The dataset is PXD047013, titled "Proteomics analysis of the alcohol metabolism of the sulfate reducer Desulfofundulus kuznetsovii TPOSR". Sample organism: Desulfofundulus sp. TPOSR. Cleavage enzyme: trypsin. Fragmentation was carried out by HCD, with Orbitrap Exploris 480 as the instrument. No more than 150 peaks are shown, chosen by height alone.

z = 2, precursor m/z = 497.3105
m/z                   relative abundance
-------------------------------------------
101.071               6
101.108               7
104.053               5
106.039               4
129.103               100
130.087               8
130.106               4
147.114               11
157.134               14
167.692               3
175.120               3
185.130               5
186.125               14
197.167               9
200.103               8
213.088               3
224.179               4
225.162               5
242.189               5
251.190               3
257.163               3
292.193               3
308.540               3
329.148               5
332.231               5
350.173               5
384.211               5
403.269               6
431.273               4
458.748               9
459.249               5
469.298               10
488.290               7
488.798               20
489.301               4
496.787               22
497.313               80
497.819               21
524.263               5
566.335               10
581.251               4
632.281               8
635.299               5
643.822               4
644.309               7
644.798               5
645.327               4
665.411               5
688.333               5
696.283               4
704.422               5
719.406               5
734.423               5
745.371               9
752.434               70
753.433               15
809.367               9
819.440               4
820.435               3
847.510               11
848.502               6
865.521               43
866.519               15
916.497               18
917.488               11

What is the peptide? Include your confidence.
KLSVYAGKK, 0.99

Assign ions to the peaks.
101.108 = a1 | 129.103 = y1-H2O | 130.087 = y1-NH3 | 130.106 = y1-H2O M+1 | 147.114 = y1 | 224.179 = b2-H2O | 225.162 = b2-NH3 | 242.189 = b2 | 257.163 = int. AGK | 332.231 = y3 | 350.173 = int. SVY | 403.269 = y4 | 488.798 = prec-NH3^2 | 489.301 = prec-NH3^2 M+1 | 497.313 = prec^2 | 497.819 = prec^2 M+1 | 566.335 = y5 | 665.411 = y6 | 719.406 = b7 | 734.423 = y7-H2O | 752.434 = y7 | 753.433 = y7 M+1 | 847.510 = b8 | 848.502 = y8-NH3 | 865.521 = y8 | 866.519 = y8 M+1

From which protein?
TldD/PmbA family protein (GFC01_07530, A0A6N7IRB3, Desulfofundulus thermobenzoicus), residues 259 to 267 (not unique: other genes encoding it, 1).

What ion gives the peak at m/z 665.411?
Ion y6 is the peak at m/z 665.411: the last 6 residues (VYAGKK), charge 1+.